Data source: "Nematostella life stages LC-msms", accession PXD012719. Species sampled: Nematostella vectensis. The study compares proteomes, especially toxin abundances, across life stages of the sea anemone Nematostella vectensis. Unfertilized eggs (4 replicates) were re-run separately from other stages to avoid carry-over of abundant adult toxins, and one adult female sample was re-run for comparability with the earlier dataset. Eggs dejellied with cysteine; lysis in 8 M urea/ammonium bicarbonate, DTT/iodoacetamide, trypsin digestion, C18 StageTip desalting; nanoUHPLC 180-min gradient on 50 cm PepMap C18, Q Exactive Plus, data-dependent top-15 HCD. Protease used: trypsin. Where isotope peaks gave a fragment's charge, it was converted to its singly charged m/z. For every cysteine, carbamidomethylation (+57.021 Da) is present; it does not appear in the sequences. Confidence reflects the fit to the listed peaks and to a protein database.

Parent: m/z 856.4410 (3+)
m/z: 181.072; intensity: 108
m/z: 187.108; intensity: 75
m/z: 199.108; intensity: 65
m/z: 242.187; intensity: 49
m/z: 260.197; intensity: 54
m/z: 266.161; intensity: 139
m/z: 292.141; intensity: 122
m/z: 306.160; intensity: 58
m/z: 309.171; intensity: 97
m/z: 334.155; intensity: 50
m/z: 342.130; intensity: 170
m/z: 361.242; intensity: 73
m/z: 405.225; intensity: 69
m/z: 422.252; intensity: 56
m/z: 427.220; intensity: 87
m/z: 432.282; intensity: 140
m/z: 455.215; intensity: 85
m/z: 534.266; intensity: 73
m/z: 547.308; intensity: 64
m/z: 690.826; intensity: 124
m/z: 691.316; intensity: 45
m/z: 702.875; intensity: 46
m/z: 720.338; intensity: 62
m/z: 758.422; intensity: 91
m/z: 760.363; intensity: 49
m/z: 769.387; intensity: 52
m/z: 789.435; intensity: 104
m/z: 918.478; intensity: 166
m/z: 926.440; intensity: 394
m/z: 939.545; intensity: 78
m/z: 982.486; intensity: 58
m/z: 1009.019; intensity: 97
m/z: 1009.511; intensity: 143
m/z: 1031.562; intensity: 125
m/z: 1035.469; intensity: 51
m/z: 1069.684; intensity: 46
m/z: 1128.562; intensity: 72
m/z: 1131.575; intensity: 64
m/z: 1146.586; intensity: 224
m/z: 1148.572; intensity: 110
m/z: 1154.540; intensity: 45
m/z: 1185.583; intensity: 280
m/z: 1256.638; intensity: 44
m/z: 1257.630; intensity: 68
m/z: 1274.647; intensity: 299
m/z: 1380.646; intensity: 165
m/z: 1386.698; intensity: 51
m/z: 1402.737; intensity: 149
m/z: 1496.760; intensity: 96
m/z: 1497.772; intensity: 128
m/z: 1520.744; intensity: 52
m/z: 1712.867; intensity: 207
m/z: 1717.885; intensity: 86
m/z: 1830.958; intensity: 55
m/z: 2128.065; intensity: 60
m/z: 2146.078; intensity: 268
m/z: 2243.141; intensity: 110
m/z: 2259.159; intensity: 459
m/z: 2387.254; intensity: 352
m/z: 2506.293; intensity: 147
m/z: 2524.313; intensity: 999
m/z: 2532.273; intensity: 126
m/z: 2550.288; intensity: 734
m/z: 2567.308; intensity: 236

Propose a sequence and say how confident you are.
[Carbamyl]-HKLEGEISDLKQDIEELDATLK, 0.90

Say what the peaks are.
260.197 [y2]; 361.242 [y3]; 432.282 [y4]; 547.308 [y5]; 789.435 [y7]; 918.478 [y8]; 1031.562 [y9]; 1146.586 [y10]; 1274.647 [y11]; 1402.737 [y12]; 758.422 [y13^2+]; 1717.885 [y15]; 1830.958 [y16]; 1009.019 [y18^2+]; 2146.078 [y19]; 2259.159 [y20]; 2387.254 [y21]; 181.072 [b1]; 422.252 [b3]; 242.187 [y2-H2O]; 1256.638 [y11-H2O]; 1257.630 [y11-NH3]; 2128.065 [y19-H2O]; 292.141 [b2-NH3]; 405.225 [b3-NH3]; 534.266 [b4-NH3]; 720.338 [b6-NH3]; 1035.469 [b9-NH3]; 2567.308 [p]

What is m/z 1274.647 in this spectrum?
The ion y11 accounts for m/z 1274.647: the last 11 residues (QDIEELDATLK), charge 1+.

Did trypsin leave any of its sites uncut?
It contains 2, located after K2 and K11.

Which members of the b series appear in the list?
b1 and b3.

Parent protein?
Myosin motor domain-containing protein (NEMVEDRAFT_v1g60683, A7RUF8), residues 223 to 244.